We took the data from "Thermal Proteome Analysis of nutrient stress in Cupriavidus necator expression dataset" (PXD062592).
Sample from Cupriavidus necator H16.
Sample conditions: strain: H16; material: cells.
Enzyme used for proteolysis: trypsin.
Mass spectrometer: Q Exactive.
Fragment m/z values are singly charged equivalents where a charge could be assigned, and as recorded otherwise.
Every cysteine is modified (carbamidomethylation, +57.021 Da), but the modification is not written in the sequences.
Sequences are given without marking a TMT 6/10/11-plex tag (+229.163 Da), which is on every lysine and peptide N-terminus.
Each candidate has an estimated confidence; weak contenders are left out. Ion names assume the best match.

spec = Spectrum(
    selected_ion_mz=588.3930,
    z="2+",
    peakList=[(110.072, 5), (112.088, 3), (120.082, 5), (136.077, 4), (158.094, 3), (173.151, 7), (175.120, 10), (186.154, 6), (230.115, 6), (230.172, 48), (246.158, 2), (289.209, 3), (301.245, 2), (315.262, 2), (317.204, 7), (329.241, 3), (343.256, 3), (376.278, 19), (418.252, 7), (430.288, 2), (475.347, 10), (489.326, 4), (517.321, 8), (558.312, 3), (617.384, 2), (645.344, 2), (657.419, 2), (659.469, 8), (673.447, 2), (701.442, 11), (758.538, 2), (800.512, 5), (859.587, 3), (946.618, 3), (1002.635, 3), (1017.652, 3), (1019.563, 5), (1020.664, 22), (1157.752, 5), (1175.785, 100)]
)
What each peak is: 376.278 -> y1 | 475.347 -> y2 | 659.469 -> y4 | 758.538 -> y5 | 859.587 -> y6 | 317.204 -> b1 | 418.252 -> b2 | 517.321 -> b3 | 701.442 -> b5 | 800.512 -> b6 | 289.209 -> a1 | 489.326 -> a3 | 673.447 -> a5 | 1175.785 -> precursor | 230.172 -> whole tag
First choice: STVAIVK (0.98)
Calculated monoisotopic mass: 1174.7691 Da; Precursor mass error: +2.0 ppm; Cleavages seen: 5 of 6; Neutral mass: 1174.771 Da; Specificity: one end was not made by the enzyme